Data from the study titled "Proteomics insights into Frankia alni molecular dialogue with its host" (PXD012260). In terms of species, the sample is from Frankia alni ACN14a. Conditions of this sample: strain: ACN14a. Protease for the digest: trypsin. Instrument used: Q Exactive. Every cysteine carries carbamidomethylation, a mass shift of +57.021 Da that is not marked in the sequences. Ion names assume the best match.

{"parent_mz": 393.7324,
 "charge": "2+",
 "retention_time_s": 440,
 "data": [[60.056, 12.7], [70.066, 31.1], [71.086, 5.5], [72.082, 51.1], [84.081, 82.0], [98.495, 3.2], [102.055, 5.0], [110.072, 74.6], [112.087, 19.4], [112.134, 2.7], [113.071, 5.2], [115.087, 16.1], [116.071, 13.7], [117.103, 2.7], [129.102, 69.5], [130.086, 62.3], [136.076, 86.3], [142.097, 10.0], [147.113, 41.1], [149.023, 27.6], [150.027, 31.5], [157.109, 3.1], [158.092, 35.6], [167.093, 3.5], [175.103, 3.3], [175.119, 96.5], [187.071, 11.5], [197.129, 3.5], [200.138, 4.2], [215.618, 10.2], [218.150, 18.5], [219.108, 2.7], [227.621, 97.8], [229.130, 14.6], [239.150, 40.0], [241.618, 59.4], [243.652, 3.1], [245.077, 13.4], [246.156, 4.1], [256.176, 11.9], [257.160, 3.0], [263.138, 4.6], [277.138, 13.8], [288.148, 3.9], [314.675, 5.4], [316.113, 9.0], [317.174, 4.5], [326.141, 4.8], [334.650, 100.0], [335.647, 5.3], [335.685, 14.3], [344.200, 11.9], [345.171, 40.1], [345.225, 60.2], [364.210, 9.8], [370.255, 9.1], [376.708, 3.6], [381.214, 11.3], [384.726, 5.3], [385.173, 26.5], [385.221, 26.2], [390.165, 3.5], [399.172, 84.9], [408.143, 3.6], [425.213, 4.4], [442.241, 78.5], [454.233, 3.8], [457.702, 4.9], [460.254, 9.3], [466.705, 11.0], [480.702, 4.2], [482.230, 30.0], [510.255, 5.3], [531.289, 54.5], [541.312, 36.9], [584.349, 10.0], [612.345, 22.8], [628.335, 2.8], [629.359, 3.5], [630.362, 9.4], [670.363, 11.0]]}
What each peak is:
175.119: y1
246.156: y2
345.225: y3
460.254: y4
531.289: y5
344.200: y6²⁺
256.176: b2
442.241: b4
541.312: b5
612.345: b6
157.109: y1-H2O
158.092: y1-NH3
229.130: y2-NH3
670.363: y6-NH3
335.685: y6-NH3²⁺
239.150: b2-NH3
425.213: b4-NH3
584.349: a6
384.726: precursor-H2O²⁺
385.221: precursor-NH3²⁺
72.082: Imm-V
112.087: Imm-R-NH3
Peptide matches: {"VRADVAR": 0.99}
Formula: C32H59N13O10 | Precursor error: -0.7 ppm | Cleavages seen: 6 of 6 | Protein: Bifunctional protein FolD 2 (folD2, Q0RI14) | Location: 15-21 | Measured neutral mass: 785.450 Da | Stretches of unproven order: none
Probably mixed in: RMGHADEYAK/3 at m/z 393.19, with y1 147.113, y2 218.150, b2 288.148, b3 345.171, y3 381.214, b4 482.230, y4 510.255